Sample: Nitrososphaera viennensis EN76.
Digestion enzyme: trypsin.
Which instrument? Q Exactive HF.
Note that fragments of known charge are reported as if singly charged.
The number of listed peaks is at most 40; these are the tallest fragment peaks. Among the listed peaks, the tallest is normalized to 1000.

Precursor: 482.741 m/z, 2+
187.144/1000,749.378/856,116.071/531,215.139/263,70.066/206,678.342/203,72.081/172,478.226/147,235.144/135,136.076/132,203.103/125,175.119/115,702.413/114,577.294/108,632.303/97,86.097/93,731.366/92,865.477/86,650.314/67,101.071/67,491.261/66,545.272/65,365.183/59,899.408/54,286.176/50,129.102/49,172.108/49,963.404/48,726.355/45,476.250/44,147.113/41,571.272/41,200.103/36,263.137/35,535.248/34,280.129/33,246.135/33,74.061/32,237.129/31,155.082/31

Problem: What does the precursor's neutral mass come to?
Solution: With 1.00728 as the proton mass, (m/z − 1.00728) × 2 = 963.467 Da.

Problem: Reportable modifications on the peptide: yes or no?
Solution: None.

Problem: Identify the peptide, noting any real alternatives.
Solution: QAPPPPSSSP
Estimated confidence: 99%
Also possible: -

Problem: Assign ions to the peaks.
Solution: 116.071 (y1) | 203.103 (y2) | 571.272 (y6) | 200.103 (b2) | 491.261 (b5) | 650.314 (y7-H2O) | 280.129 (b3-NH3) | 101.071 (a1) | 172.108 (a2) | 476.250 (int PPPPS) | 70.066 (P immonium)

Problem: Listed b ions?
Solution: b2 and b5.

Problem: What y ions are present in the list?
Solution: y1, y2 and y6.

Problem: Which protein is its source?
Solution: DUF3198 domain-containing protein (NVIE_008690, A0A060HNF2), residues 144 to 153.

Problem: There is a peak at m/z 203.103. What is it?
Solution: m/z 203.103: y2, the last 2 residues (SP), charge 1+.